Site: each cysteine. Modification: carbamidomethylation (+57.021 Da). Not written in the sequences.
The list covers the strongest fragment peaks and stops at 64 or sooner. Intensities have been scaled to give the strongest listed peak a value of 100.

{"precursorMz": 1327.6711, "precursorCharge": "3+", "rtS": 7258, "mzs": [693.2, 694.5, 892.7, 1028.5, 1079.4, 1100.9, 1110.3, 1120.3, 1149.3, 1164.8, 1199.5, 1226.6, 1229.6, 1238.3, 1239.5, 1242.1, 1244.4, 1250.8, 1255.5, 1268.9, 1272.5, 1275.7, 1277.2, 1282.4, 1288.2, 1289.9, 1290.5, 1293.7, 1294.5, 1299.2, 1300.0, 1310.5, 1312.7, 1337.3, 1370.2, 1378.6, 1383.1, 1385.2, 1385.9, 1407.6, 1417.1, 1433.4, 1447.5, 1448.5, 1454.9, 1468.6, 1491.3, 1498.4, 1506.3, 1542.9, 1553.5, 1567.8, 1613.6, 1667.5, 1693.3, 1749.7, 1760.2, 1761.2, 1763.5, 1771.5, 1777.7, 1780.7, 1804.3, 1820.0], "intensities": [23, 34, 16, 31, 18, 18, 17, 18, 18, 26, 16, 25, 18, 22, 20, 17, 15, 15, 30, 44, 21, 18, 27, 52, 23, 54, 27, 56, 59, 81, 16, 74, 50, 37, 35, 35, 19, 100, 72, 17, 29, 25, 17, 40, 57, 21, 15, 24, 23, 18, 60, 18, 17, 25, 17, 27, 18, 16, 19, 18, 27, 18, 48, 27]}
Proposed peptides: no reliable match
Precursor neutral mass: 3979.991 Da

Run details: The proteins were cleaved with trypsin. Ion dissociation was performed by CID. Expect fragment mass errors of up to 0.5 m/z.